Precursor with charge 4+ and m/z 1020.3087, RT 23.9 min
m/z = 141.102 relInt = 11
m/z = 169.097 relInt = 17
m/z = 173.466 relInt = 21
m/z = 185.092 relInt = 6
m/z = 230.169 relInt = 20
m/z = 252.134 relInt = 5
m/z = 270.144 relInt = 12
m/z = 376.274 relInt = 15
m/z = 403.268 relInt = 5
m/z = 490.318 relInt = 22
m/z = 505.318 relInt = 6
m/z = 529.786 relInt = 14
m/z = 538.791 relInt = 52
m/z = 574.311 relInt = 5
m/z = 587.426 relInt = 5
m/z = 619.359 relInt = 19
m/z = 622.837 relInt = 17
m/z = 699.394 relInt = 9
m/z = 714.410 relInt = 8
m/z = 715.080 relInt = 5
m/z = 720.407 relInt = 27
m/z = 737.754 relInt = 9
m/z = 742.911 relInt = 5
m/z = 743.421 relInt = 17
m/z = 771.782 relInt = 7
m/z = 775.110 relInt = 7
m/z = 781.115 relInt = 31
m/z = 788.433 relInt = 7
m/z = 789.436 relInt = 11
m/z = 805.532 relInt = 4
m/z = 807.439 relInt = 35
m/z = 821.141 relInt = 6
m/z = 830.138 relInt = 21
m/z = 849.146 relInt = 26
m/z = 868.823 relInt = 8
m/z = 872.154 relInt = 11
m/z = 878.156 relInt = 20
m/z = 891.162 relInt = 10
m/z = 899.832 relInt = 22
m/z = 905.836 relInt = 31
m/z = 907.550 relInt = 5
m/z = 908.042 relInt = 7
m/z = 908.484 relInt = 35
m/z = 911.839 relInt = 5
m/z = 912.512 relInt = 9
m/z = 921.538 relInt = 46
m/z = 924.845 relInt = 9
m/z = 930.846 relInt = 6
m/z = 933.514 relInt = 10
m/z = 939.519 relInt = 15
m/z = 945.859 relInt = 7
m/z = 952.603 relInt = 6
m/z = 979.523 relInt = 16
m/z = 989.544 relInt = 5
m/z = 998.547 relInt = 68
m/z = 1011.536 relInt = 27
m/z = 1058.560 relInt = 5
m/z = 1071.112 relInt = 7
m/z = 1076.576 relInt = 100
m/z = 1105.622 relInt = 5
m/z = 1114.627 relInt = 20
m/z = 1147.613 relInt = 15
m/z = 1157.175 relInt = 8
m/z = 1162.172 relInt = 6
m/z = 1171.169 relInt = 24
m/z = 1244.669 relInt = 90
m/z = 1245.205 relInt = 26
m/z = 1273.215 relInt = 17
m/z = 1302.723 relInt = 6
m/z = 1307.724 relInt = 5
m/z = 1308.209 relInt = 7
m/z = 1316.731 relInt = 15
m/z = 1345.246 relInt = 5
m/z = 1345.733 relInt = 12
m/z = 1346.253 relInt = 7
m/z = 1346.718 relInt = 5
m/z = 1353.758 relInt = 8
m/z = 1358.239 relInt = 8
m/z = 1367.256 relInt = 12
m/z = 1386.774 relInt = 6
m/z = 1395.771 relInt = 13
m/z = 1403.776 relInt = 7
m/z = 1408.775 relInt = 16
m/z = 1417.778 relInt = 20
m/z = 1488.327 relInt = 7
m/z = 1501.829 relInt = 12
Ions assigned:
| m/z | ion |
|---|---|
| 376.274 | y1 +K[+229.1629] |
| 490.318 | y2 +N |
| 619.359 | y3 +E |
| 720.407 | y4 +T |
| 807.439 | y5 +S |
| 908.484 | y6 +T |
| 979.523 | y7 +A |
| 1076.576 | y8 +P |
| 538.791 | y8²⁺ |
| 1147.613 | y9 +A |
| 574.311 | y9²⁺ |
| 1244.669 | y10 +P |
| 622.837 | y10²⁺ |
| 587.426 | b1 +[+229.1629]-K[+229.1629] |
| 805.532 | b3 +FA |
| 403.268 | b3²⁺ |
| 952.603 | b4 +F |
| 505.318 | b5²⁺ +G |
| 699.394 | b9²⁺ |
| 742.911 | b10²⁺ +S |
| 921.538 | b11²⁺ +K[+229.1629] |
| 1071.112 | b14²⁺ +PTT |
| 714.410 | b14³⁺ |
| 1114.627 | b15²⁺ +S |
| 743.421 | b15³⁺ |
| 1171.169 | b16²⁺ +L |
| 781.115 | b16³⁺ |
| 830.138 | b17³⁺ +F |
| 1273.215 | b18²⁺ +G |
| 849.146 | b18³⁺ |
| 1316.731 | b19²⁺ +S |
| 878.156 | b19³⁺ |
| 1367.256 | b20²⁺ +T |
| 911.839 | b20³⁺ |
| 1417.778 | b21²⁺ +T |
| 1501.829 | b23²⁺ +PA |
| 789.436 | y5-H2O |
| 1058.560 | y8-H2O |
| 529.786 | y8-H2O²⁺ |
| 1105.622 | b15-H2O²⁺ |
| 1162.172 | b16-H2O²⁺ |
| 1307.724 | b19-H2O²⁺ |
| 1308.209 | b19-NH3²⁺ |
| 1358.239 | b20-H2O²⁺ |
| 1408.775 | b21-H2O²⁺ |
| 141.102 | int PA-CO |
| 169.097 | int PA |
| 252.134 | int TPA-H2O |
| 270.144 | int TPA |
| 230.169 | whole tag |
Top hit: [+229.1629]-K[+229.1629]FAFGGTTESK[+229.1629]PTTSLFGSTTPAPATSTENK[+229.1629], confident
Modified residues: a TMT 6/10/11-plex tag on the N-terminus, a TMT 6/10/11-plex tag on K1, a TMT 6/10/11-plex tag on K11 and a TMT 6/10/11-plex tag on K31
Elemental formula: C171[13C]16H297N39[15N]4O57
Calculated monoisotopic mass: 4077.2082 Da
Precursor error: -0.6 ppm
Intensity explained: 69%
Bond coverage: 24 of 30
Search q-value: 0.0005
Source protein: Nucleoporin NUP152 (NUP152, G0SDP9)
Measured neutral mass: 4077.206 Da

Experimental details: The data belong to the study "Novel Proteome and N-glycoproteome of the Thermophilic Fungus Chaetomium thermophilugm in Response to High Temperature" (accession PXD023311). Taxon: Thermochaetoides thermophila. The study asks how the thermophilic fungus Chaetomium thermophilum adapts to high temperature. Mycelia grown for 3 days at the minimum, optimum and maximum growth temperatures (30, 50 and 55 °C) were compared by TMT-labelled quantitative proteomics and HILIC-enriched N-glycoproteomics. The protease used was trypsin. The measurements used Q Exactive Plus as the mass spectrometer and HCD for fragmentation.